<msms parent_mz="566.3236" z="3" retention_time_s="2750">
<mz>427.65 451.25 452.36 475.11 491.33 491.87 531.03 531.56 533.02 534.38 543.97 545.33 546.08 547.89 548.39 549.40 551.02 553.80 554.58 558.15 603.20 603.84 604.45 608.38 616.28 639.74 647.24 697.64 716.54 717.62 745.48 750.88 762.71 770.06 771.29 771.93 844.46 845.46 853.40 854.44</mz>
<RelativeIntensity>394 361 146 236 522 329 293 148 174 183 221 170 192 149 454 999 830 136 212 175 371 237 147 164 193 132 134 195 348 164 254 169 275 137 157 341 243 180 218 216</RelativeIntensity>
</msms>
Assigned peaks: 603.20 (y4); 716.54 (y5); 853.40 (y6); 427.65 (y6(2+)); 647.24 (y11(2+)); 745.48 (b5); 844.46 (b6); 491.33 (b7(2+)); 547.89 (b8(2+)); 616.28 (b9(2+)); 717.62 (y5 13C)
ID: (tmtpro)-VAVNGVHLHYQR
Assignment confidence: 99%
Modified residues: a TMTpro tag on the N-terminus | Elemental formula: C70[13C]7H122N22[15N]2O19 | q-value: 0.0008 | Protein match: Serine hydrolase BPHL (Bphl, Q8R164) | Organism: Mus musculus | Measured neutral mass: 1695.949 Da | Stretches of unproven order: A2-G5, Y10-R12

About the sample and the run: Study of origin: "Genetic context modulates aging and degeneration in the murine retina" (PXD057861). The sample analysed here came from Mus musculus. Experimental condition: material: retina; mixed conditions: nine mouse strains at 4, 12 and 18 months, both sexes, plus pooled carrier channel. Enzyme used for proteolysis: trypsin. The mass spectrometer used was Orbitrap Eclipse, with CID as the fragmentation method. Fragment tolerance: 0.5 m/z.